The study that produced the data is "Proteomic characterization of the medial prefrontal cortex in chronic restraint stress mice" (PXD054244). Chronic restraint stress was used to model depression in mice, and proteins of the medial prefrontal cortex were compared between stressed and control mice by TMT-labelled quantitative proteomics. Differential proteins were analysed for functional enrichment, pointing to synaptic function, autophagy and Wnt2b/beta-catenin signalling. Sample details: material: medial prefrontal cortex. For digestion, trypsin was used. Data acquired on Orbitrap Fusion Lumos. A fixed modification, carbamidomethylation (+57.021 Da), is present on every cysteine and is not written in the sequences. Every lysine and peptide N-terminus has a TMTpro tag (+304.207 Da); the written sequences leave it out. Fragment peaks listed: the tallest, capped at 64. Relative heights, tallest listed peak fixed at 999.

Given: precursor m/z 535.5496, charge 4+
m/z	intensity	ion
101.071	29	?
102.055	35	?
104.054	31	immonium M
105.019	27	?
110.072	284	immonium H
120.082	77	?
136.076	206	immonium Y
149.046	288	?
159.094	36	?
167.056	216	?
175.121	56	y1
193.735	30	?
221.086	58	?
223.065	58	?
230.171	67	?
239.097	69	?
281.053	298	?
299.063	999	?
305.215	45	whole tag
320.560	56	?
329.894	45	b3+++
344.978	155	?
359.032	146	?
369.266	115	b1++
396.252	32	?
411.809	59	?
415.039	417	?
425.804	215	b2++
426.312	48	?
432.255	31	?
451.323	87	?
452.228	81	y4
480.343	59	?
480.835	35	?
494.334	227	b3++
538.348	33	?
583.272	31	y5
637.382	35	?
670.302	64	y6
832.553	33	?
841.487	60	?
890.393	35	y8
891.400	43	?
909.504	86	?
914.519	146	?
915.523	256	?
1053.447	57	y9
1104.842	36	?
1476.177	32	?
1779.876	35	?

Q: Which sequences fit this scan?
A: KIHVYGYSMGYGR (99%)

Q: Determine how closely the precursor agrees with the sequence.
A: From the calculated m/z, 535.5471, an error of +4.7 ppm follows.